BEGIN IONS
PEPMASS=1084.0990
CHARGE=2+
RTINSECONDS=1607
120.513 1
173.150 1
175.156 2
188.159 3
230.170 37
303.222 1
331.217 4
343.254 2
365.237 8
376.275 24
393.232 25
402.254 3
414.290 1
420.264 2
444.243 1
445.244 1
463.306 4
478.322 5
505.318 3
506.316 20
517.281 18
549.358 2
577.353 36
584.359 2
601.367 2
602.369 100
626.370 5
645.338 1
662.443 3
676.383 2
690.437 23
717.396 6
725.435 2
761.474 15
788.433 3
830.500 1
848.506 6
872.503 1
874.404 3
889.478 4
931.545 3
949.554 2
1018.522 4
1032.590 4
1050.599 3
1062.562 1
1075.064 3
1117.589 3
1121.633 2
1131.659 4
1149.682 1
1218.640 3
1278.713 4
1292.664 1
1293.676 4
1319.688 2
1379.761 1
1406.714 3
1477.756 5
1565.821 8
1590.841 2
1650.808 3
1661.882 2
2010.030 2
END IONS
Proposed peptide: (+229.16)-YIAIASTTVETADPEK(+229.16) 99%
Error: +0.4 ppm; Intensity explained: 83%; Cleavages seen: 15 of 15; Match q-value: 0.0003; Observed mass: 2166.183 Da
Assignments: 602.369 -> y3, 230.170 -> whole tag, 577.353 -> b3, 393.232 -> b1, 376.275 -> y1, 690.437 -> b4, 506.316 -> b2, 761.474 -> b5, 1565.821 -> b13, 365.237 -> a1, 848.506 -> b6, 717.396 -> y4, 478.322 -> a2, 1477.756 -> y12, 889.478 -> y6, 1018.522 -> y7, 1032.590 -> b8-H2O, 1278.713 -> b10, 1131.659 -> b9-H2O, 931.545 -> b7-H2O, 1406.714 -> y11, 505.318 -> y2, 662.443 -> a4, 788.433 -> y5, 1050.599 -> b8, 1218.640 -> y9, 1117.589 -> y8, 549.358 -> a3, 584.359 -> y3-H2O, 949.554 -> b7, 1661.882 -> y14, 1319.688 -> y10, 1590.841 -> y13, 1379.761 -> b11, 830.500 -> b6-H2O

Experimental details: Biological source: Gallus gallus. Conditions of this sample: strain: specific-pathogen-free chicken; material: bursa of Fabricius; fraction: 8. enzyme=trypsin. MS/MS on Q Exactive Plus, fragmentation by HCD.